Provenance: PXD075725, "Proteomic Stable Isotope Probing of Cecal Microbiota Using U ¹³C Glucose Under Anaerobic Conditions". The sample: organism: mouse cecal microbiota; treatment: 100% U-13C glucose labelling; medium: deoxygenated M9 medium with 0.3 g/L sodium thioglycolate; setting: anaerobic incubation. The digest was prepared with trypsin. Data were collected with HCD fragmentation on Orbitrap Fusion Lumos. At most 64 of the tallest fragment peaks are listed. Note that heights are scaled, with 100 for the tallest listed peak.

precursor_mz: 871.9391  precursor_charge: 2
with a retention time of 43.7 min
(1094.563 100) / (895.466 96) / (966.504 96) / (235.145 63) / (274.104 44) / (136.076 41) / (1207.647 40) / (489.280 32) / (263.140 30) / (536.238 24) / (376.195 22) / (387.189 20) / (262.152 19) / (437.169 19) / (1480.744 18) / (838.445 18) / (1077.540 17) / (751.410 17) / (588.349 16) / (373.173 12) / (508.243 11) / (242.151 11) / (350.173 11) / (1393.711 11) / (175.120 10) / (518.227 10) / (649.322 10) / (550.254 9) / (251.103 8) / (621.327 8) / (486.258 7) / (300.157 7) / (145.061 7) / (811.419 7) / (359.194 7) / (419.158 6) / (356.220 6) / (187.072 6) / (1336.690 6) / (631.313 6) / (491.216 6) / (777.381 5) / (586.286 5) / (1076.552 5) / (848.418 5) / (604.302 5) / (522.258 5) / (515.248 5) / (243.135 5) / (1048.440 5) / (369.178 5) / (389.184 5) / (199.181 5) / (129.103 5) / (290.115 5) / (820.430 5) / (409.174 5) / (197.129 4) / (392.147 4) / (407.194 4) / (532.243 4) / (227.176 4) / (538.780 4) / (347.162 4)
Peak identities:
175.120	y1 +R
262.152	y2 +S
376.195	y3 +N
489.280	y4 +L
588.349	y5 +V
751.410	y6 +Y
838.445	y7 +S
895.466	y8 +G
966.504	y9 +A
1094.563	y10 +Q
1207.647	y11 +I
1336.690	y12 +E
1393.711	y13 +G
1480.744	y14 +S
263.140	b2 +VY
350.173	b3 +S
407.194	b4 +G
536.238	b5 +E
649.322	b6 +I
777.381	b7 +Q
848.418	b8 +A
820.430	y7-H2O
1076.552	y10-H2O
1077.540	y10-NH3
538.780	y10-H2O^2
389.184	b4-H2O
518.227	b5-H2O
631.313	b6-H2O
235.145	a2
508.243	a5
621.327	a6
145.061	int. SG
187.072	int. GE
242.151	int. IQ
243.135	int. EI
251.103	int. YS
274.104	int. SGE
300.157	int. GEI
387.189	int. SGEI
437.169	int. YSGE
136.076	imm Y
Putative peptide: VYSGEIQAGSYVLNSR
ID confidence: almost certain
Modifications: none | Formula: C76H119N21O26 | Mass error: +0.1 ppm | Cleavages seen: 14 of 15 | Observed mass: 1741.864 Da